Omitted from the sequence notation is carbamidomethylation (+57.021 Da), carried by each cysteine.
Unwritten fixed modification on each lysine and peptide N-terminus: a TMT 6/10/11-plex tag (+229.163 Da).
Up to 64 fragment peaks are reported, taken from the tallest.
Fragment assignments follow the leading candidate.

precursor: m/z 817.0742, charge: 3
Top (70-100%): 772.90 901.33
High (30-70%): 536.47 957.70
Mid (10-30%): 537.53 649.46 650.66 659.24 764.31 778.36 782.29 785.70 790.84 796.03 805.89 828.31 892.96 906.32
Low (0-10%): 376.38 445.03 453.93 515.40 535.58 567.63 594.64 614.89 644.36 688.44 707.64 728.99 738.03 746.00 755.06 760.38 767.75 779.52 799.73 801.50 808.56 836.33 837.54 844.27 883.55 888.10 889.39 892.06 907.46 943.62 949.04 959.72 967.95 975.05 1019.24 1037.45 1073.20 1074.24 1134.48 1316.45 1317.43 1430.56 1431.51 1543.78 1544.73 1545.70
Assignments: 376.38 y1+, 536.47 y2+, 649.46 y3+, 778.36 y4+, 906.32 y5+, 453.93 y5++, 567.63 y7++, 746.00 y10++, 967.95 y14++, 515.40 b2+, 644.36 b3+, 594.64 b8++, 659.24 b9++, 1430.56 b10+, 1543.78 b11+, 901.33 b13++, 957.70 b14++, 1037.45 b15++, 892.06 b13-H2O++, 959.72 b6+ or y14-NH3++, 537.53 y2+ isotope, 650.66 y3+ isotope, 779.52 y4+ isotope, 907.46 y5+ isotope, 1431.51 b10+ isotope, 1544.73 b11+ isotope
Suggested sequence: WVEEADNNENLQEICK, probability 0.99
Formula: C99[13C]8H167N25[15N]2O36S
Mass error: +0.4 ppm
Intensity explained: 57%
Precursor neutral mass: 2448.201 Da

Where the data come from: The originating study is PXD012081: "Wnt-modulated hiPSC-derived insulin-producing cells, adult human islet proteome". organism=Homo sapiens. Conditions of this sample: run type: fraction series; material: hiPSC-derived pancreatic endocrine cells and adult pancreatic islets (mixed in TMT pool); extract: basic pH reversed-phase peptide fraction. Proteolytic enzyme: trypsin. The instrument was Orbitrap Fusion, and the fragmentation method was CID. The fragment scans are low resolution (about ±0.5 m/z).